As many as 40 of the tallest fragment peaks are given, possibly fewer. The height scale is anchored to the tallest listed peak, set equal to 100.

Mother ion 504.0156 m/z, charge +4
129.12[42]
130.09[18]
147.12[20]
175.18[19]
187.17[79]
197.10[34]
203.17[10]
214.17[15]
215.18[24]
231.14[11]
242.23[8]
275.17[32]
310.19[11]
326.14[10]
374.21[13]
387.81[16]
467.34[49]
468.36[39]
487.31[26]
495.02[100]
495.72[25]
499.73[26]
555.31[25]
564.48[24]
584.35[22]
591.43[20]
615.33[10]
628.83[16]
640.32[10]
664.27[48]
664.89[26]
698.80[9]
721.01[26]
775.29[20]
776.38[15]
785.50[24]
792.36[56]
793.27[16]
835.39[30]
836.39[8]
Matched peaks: 147.12 y1, 275.17 y2, 487.31 y4, 584.35 y5, 374.21 y6 2+, 495.72 y8 2+, 564.48 y9 2+, 628.83 y10 2+, 664.27 y11 2+, 721.01 y12 2+, 785.50 y13 2+, 591.43 y15 3+, 242.23 b2, 129.12 y1-H2O, 326.14 b3-NH3, 214.17 a2, 555.31 b5-H2O or y9-H2O 2+, 499.73 parent-H2O 4+
Proposed peptide: QITTELAEHRSYPPDKK
Chance of being right: 99%
Runners-up: nothing close
Modifications: none | Theoretical neutral mass: 2012.0327 Da | Intensity explained: 41% | Backbone bonds with an ion: 12 of 16 | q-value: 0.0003 | From protein: PH and SEC7 domain-containing protein 3 (Psd3, Q2PFD7) | Species: Mus musculus | Order taken from the database: Q1-I2, R10-S11, P14-D15

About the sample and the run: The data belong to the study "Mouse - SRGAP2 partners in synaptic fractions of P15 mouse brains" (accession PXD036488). The biological source of the sample is Mus musculus. Experimental condition: strain: Swiss; material: brain synaptic membrane fraction; time: postnatal day 15; extract: co-immunoprecipitation, on-bead tryptic digest. enzyme=trypsin. Which instrument and fragmentation? Orbitrap Fusion and HCD. Fragment masses are of low resolution, good to about 0.5 m/z.